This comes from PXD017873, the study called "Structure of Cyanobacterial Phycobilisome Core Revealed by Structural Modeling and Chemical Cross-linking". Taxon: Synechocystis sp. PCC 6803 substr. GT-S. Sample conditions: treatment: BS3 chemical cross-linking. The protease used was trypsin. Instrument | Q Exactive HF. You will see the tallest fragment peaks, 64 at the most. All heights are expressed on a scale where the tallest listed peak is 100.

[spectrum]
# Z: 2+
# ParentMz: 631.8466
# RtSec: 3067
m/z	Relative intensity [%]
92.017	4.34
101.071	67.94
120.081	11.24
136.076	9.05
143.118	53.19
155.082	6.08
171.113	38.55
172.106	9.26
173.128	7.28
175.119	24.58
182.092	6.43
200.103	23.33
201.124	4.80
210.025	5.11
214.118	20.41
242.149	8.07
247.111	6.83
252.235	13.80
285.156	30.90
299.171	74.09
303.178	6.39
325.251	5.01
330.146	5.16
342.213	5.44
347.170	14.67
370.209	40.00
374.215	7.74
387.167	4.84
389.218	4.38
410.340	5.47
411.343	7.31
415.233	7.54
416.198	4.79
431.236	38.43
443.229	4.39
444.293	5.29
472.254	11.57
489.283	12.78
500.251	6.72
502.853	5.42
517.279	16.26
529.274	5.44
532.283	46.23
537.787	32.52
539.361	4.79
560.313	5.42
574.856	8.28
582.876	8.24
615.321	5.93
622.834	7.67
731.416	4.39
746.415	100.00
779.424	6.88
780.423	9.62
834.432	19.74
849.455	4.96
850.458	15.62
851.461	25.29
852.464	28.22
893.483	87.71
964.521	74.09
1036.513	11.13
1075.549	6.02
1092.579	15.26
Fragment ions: 101.071 [imm(Q)]; 120.081 [imm(F)]; 143.118 [a2]; 171.113 [b2]; 172.106 [internal QA-CO]; 175.119 [y1]; 200.103 [internal QA]; 242.149 [internal IQ]; 299.171 [b3]; 303.178 [y2]; 342.213 [a4]; 347.170 [internal QAF]; 370.209 [b4]; 374.215 [y3]; 431.236 [y4]; 489.283 [a5]; 500.251 [b5-NH3]; 517.279 [b5]; 532.283 [y5]; 537.787 [y10-H2O²⁺]; 615.321 [y6-H2O]; 731.416 [b7]; 746.415 [y7]; 893.483 [y8]; 964.521 [y9]; 1075.549 [y10-NH3]; 1092.579 [y10]
Top candidate: GIQAFLTTGAQR
Reliability: 99%
PTMs: none | Error: +0.6 ppm | Matched intensity: 71% | Bonds covered: 9 of 11 | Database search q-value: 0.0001 | Source protein: Allophycocyanin subunit alpha-B (apcD, P72870) | Residues: 25-36 | Neutral mass: 1261.679 Da